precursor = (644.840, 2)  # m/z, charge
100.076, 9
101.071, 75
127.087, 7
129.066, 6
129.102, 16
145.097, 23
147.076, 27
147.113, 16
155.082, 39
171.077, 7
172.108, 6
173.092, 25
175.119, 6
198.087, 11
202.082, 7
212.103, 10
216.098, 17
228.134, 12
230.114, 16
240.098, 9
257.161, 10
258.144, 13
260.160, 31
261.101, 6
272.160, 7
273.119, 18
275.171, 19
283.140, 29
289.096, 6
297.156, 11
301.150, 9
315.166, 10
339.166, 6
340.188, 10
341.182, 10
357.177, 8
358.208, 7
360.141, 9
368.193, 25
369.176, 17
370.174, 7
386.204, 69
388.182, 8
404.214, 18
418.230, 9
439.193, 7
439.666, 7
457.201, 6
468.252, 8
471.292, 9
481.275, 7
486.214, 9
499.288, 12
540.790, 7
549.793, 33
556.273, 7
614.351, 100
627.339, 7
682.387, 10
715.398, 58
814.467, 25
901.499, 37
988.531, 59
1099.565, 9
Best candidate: ATQSSVTPIEQK
Estimated probability: 99%
Mods: none | Formula: C54H93N15O21 | Calculated mass: 1287.6670 Da | Share of listed intensity explained: 70% | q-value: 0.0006 | Protein match: Ankyrin repeat protein 1 (GL50803_0027925, A8B440) | Location: 195-206 | Observed mass: 1287.665 Da | Specificity: one end was not made by the enzyme | Order taken from the database: A1-T2, P8-I9
Ion assignments: y5 = 614.351; imm Q = 101.071; y3-H2O = 386.204; y9 = 988.531; y6 = 715.398; b2-H2O = 155.082; y8 = 901.499; y10-H2O++ = 549.793; b3-H2O = 283.140; b2 = 173.092; y7 = 814.467; a2 = 145.097; y2 = 275.171; y3 = 404.214; int(QS) = 216.098; int(TQ) = 230.114; y1-H2O = 129.102; y1 = 147.113; y2-NH3 = 258.144; y4-H2O = 499.288; int(QS-H2O) = 198.087; int(TQ-H2O) = 212.103; int(PIE) = 340.188; y2-H2O = 257.161; b3 = 301.150; y10-NH3 = 1099.565; b4 = 388.182; b4-H2O = 370.174; b6-H2O = 556.273; b5-H2O = 457.201

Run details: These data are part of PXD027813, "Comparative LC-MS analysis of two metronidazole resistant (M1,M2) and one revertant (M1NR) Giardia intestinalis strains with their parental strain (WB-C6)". Origin (species): Giardia lamblia ATCC 50803. Proteolysis: trypsin. These are HCD spectra acquired on Q Exactive Plus.